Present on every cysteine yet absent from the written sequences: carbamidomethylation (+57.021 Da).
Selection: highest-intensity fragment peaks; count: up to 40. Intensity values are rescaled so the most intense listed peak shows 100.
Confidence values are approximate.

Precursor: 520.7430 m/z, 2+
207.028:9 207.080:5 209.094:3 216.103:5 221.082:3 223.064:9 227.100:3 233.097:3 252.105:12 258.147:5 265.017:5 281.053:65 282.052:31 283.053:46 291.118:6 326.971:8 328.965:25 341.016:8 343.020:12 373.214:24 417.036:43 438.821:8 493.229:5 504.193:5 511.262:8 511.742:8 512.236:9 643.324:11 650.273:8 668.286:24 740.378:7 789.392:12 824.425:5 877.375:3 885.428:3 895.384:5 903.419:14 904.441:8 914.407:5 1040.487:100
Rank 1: HNTWEPEK
Confidence: fairly confident
Next best: nothing close
Error: -0.8 ppm | Intensity explained: 38% | Bond coverage: 3 of 7 | Measured neutral mass: 1039.471 Da | Order not shown by the fragments: T3-E5, P6-K8
Matched peaks: 252.105 -> b2+ | 258.147 -> y2-H2O+ | 373.214 -> y3+ | 511.742 -> precursor-H2O++ | 512.236 -> precursor-NH3++ | 650.273 -> b5-H2O+ | 668.286 -> b5+ | 789.392 -> y6+ | 885.428 -> y7-H2O+ | 903.419 -> y7+ | 1040.487 -> precursor+

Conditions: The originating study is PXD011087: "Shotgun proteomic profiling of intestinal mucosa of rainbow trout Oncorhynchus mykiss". Sample: Oncorhynchus mykiss. Protease used: trypsin. The peptides were measured on TripleTOF 5600.